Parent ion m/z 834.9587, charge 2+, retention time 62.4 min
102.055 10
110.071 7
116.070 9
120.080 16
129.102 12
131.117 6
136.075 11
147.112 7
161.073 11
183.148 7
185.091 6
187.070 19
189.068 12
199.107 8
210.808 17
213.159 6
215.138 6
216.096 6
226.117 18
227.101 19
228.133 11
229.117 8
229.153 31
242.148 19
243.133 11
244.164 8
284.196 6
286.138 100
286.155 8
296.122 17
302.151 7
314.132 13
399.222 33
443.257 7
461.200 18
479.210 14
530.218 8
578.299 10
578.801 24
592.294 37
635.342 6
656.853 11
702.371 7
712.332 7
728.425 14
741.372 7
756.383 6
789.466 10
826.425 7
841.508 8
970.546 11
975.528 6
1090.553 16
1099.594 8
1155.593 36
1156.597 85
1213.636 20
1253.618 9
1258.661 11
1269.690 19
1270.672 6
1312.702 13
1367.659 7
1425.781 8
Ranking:
  KGTITNILEENVLQP - strong, 90%
Modifications: none; Elemental formula: C73H125N19O25; Theoretical neutral mass: 1667.9094 Da; Intensity explained: 16%; Bonds covered: 8 of 14; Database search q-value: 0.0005; Observed mass: 1667.903 Da; Cleavage: one end was not made by the enzyme
Fragment matches: 1213.636 b11 | 227.101 y2-NH3 | 226.117 y2-H2O | 728.425 b7 | 1312.702 b12 | 656.853 b12++ | 970.546 b9 | 102.055 Imm-E | 116.070 y1 | 841.508 b8 | 1099.594 b10 | 1425.781 b13

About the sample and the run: The sample derives from Actinia fragacea. Sample details: extract: SDT buffer protein extract, trypsin digest. The protein sample was treated with trypsin for digestion. Peptides were fragmented with HCD and the spectra were recorded on Q Exactive HF.